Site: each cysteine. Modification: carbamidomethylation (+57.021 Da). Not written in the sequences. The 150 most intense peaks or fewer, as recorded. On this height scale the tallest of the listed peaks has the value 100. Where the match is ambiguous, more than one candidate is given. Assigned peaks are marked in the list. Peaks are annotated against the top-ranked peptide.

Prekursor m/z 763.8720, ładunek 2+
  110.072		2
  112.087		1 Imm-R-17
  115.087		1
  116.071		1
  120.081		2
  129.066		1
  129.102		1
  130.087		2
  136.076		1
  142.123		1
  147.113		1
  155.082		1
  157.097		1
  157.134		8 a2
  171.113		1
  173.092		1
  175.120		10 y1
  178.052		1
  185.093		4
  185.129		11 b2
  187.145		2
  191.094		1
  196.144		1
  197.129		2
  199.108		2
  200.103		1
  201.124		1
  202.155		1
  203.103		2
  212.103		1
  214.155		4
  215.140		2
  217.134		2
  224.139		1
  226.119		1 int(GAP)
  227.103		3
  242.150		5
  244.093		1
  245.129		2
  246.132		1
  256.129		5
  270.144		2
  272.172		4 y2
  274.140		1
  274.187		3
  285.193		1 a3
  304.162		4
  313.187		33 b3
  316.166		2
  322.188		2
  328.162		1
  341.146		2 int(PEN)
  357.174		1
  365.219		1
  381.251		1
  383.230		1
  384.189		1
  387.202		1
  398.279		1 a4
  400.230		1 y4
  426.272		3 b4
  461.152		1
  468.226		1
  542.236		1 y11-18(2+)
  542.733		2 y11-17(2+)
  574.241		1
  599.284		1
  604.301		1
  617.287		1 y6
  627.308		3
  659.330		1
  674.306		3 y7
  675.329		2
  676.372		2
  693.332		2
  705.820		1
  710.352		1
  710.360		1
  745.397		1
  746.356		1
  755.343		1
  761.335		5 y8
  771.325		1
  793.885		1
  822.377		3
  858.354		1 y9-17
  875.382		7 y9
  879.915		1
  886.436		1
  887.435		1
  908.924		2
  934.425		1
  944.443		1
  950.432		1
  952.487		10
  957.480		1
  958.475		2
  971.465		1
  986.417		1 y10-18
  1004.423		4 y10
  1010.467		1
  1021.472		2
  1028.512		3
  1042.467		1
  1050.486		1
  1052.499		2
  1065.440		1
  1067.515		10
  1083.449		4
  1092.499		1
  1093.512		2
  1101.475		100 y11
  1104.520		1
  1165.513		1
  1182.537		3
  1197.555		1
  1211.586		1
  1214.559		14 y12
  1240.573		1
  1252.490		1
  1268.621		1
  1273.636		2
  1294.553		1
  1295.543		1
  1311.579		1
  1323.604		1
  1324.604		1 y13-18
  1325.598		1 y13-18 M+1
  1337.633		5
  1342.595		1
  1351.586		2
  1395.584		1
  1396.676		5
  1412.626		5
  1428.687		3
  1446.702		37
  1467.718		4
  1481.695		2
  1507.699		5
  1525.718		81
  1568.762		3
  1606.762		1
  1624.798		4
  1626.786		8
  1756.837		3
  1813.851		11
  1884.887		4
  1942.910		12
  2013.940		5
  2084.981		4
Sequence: ALQLPENSGGCGAPR
Estimated probability: 99%
Elemental formula: C62H103N21O22S
Mass error: -0.8 ppm
Share of listed intensity explained: 37%
Protein's organism: Streptomyces rimosus
Neutral mass: 1525.729 Da
Order taken from the database: A1-L2, G10-C11, G12-A13

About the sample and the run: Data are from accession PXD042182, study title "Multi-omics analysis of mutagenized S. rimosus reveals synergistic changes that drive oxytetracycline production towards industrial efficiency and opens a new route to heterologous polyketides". The sample is from Streptomyces rimosus subsp. rimosus. Sample details: material: cells. The digestion used trypsin. MS/MS acquired on Q Exactive HF. Peaks come from MaxQuant's processed lists, in which most multiply charged fragments are given as 1+.